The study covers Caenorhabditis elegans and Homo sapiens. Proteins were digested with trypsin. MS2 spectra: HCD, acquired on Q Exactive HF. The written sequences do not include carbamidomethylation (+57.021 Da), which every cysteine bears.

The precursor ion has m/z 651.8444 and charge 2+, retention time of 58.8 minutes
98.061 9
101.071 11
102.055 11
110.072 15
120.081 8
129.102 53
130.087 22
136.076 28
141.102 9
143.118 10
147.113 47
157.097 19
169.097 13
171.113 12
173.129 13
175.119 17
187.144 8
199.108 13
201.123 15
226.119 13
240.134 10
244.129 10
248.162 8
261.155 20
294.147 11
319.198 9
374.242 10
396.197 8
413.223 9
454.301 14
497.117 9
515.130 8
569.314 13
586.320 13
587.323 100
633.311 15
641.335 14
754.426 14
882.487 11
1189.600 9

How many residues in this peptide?
11 amino acid residues.

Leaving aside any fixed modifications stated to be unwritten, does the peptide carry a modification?
None.

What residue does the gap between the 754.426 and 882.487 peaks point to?
For a gap of 128.061, the match is glutamine (Q), with residue mass 128.059.

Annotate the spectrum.
y1 at 175.119; y3 at 413.223; y5 at 641.335; y6 at 754.426; y7 at 882.487; y10 at 1189.600; b2 at 201.123; y3-NH3 at 396.197; b3-H2O at 240.134; a2 at 173.129; Imm-Q at 101.071; Imm-E at 102.055; Imm-H at 110.072; Imm-Y at 136.076

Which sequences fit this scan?
ISGYQLEVHTR
P(correct): 99%
Could also be: -

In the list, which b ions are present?
b2.

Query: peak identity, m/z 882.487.
The peak at m/z 882.487 comes from y7, that is, the last 7 residues (QLEVHTR), charge 1+.